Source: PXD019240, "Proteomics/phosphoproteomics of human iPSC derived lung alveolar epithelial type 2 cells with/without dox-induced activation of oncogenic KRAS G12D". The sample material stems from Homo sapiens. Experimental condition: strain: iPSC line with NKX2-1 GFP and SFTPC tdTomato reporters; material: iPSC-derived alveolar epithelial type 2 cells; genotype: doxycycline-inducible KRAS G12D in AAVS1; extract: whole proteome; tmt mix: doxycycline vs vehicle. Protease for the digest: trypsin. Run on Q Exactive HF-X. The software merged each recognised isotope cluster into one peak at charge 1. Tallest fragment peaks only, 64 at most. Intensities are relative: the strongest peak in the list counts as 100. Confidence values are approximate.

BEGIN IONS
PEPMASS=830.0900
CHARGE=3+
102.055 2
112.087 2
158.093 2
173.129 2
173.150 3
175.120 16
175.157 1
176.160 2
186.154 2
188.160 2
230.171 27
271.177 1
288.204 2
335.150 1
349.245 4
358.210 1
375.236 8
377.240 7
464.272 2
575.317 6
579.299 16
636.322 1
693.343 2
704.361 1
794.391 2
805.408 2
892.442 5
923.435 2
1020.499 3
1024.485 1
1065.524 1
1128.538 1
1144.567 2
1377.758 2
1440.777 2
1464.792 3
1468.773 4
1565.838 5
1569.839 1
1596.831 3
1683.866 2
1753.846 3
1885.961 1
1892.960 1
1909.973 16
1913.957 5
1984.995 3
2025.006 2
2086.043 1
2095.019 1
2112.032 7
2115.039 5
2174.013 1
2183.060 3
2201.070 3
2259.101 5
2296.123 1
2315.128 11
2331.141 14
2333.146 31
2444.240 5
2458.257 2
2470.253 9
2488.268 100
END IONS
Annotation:
imm(E): 102.06
imm(R-17): 112.09
y1-17: 158.09
y1: 175.12
cleaved tag: 230.17
y2-17: 271.18
y2: 288.20
a1: 349.25
y3-17: 358.21
y3: 375.24
b1: 377.24
b2: 464.27
y5: 575.32
b3: 579.30
b4: 636.32
b5: 693.34
y6: 704.36
b6: 794.39
y7: 805.41
y8: 892.44
b7: 923.44
y9: 1020.50
b8: 1024.49
y10: 1377.76
a10: 1440.78
y11: 1464.79
b10: 1468.77
y12: 1565.84
b11: 1596.83
b12: 1683.87
a14: 1885.96
y16-17: 1892.96
y16: 1909.97
b14: 1913.96
b15: 1985.00
y17: 2025.01
y18-17: 2095.02
y18: 2112.03
b17-18: 2183.06
b17: 2201.07
b18-18: 2296.12
prec: 2488.27
Possible sequences:
- [TMT6plex]-FSDGGTETSK[TMT6plex]QSTEAESIR 0.99
PTMs: a TMT 6/10/11-plex tag on the N-terminus and a TMT 6/10/11-plex tag on K10 | Calculated mass: 2487.2495 Da | Error: -0.5 ppm | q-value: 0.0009